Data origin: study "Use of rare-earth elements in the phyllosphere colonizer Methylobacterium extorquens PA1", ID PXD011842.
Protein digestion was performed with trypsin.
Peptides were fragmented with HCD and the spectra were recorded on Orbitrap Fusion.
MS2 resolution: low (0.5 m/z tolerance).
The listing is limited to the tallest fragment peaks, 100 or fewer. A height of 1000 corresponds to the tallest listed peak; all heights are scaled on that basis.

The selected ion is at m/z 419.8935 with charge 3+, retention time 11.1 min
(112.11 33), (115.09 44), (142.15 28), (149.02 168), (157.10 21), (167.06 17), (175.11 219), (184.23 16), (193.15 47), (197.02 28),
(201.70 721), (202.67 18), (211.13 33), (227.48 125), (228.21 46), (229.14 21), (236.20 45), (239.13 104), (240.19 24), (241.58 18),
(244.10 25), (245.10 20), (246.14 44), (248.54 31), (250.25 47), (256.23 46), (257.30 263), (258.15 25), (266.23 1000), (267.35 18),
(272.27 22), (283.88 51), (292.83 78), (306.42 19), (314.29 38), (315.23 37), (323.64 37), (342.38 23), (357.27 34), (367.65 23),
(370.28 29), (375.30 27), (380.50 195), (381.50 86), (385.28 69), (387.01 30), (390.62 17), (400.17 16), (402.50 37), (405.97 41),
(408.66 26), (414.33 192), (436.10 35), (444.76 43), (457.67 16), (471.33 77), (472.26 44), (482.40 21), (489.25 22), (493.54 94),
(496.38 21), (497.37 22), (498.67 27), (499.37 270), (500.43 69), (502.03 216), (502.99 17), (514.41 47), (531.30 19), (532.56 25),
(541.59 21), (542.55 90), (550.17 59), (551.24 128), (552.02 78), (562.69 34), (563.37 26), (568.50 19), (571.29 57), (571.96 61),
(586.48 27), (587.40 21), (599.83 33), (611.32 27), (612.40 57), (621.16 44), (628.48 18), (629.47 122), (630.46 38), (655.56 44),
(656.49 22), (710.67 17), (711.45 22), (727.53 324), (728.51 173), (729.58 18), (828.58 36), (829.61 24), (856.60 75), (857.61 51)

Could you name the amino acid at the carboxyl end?
Residue: arginine (R).

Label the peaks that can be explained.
{"175.11": "y1 +R", "402.50": "y3 +AR", "201.70": "y3²⁺", "266.23": "y4²⁺ +E", "380.50": "y6²⁺ +LD", "502.03": "y8²⁺ +NE", "256.23": "b2 +VR", "370.28": "b3 +N", "499.37": "b4 +E", "612.40": "b5 +L", "727.53": "b6 +D", "856.60": "b7 +E", "542.55": "b9²⁺ +AR", "629.47": "y5-NH3", "239.13": "b2-NH3", "414.33": "precursor-H2O³⁺", "500.43": "b4 iso1", "630.46": "y5-NH3 iso1", "728.51": "b6 iso1", "857.61": "b7 iso1"}

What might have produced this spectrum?
VRNELDEARR 99%